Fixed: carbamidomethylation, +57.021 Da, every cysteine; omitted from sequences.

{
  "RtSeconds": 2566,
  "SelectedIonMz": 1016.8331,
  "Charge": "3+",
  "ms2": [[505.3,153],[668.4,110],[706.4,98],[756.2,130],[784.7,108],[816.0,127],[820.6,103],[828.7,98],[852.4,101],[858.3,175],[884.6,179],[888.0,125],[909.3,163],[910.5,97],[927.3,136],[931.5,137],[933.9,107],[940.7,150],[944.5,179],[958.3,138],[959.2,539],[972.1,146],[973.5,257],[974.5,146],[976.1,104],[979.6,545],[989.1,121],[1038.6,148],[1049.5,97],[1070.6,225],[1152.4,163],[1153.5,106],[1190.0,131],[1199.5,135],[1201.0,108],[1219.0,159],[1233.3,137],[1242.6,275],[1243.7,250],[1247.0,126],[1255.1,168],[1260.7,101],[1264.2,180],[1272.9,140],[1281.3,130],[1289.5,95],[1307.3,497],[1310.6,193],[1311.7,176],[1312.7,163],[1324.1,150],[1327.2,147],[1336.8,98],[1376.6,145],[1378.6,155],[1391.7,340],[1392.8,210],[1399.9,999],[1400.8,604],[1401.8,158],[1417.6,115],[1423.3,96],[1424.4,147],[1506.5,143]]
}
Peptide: IHWESASLLRSEETKENEGFTVTAEGK (probable, 90%)
Molecular formula: C132H206N36O47 | Theoretical neutral mass: 3047.4836 Da | Precursor error: -2.0 ppm | Intensity explained: 33% | Cleavages seen: 10 of 26
Fragment annotation: 1399.9 [y25^2]; 979.6 [y26^3]; 1391.7 [b12-H2O]; 1070.6 [b18^2]; 1392.8 [b12-H2O isotope]; 884.6 [b15^2]; 1152.4 [y11]; 909.3 [y9]; 505.3 [y5]; 1038.6 [y10]; 1272.9 [b22^2]; 756.2 [y14^2]; 1281.3 [y12]; 1153.5 [y11 isotope]; 820.6 [y15^2 or b14^2]; 852.4 [y8]; 1423.3 [b25^2]

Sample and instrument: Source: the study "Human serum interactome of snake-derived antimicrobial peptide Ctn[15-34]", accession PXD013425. Sample organism: Homo sapiens. The proteins were cleaved with trypsin. The peptide ions were fragmented by CID; the mass spectrometer was LTQ Orbitrap Velos. The fragment scans are low resolution (about ±0.5 m/z).